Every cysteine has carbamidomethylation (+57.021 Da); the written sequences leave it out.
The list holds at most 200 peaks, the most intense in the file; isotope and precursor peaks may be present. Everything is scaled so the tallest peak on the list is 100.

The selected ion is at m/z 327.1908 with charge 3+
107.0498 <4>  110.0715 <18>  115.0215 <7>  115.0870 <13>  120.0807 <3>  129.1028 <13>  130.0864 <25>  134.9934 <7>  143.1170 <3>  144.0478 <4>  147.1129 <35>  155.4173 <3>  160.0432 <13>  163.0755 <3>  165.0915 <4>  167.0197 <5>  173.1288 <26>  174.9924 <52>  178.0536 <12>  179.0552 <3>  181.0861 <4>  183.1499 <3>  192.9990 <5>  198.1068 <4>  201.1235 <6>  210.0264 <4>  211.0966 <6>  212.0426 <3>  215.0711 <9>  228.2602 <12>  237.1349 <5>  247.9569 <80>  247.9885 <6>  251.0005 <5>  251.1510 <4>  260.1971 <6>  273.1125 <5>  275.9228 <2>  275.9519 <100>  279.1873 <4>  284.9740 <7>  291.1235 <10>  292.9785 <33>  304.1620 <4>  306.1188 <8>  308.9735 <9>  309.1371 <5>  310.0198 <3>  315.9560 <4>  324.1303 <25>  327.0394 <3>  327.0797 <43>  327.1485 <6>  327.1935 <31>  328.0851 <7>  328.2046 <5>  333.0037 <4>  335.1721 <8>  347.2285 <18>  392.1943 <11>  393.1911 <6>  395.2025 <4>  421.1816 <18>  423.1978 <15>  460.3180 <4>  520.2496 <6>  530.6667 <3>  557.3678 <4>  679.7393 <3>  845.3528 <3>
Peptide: GEHVPLSIK
Posterior probability: 99%
Modified residues: none
Elemental formula: C44H74N12O13
Calculated mass: 978.5498 Da
Mass error: +0.8 ppm
Matched intensity: 25%
Precursor neutral mass: 978.551 Da
Peaks accounted for:
- 110.0715: immonium H
- 129.1028: y(1)-H2O
- 130.0864: y(1)-NH3
- 147.1129: y(1)
- 260.1971: y(2)
- 279.1873: y(5)++
- 306.1188: b(3)-H2O
- 324.1303: b(3)
- 327.1935: precursor+++
- 347.2285: y(3)
- 395.2025: a(4)
- 423.1978: b(4)
- 460.3180: y(4)
- 520.2496: b(5)
- 557.3678: y(5)

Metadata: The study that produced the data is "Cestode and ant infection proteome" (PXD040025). Taxonomy: Temnothorax nylanderi. The digestion used trypsin. These are HCD spectra acquired on Q Exactive HF.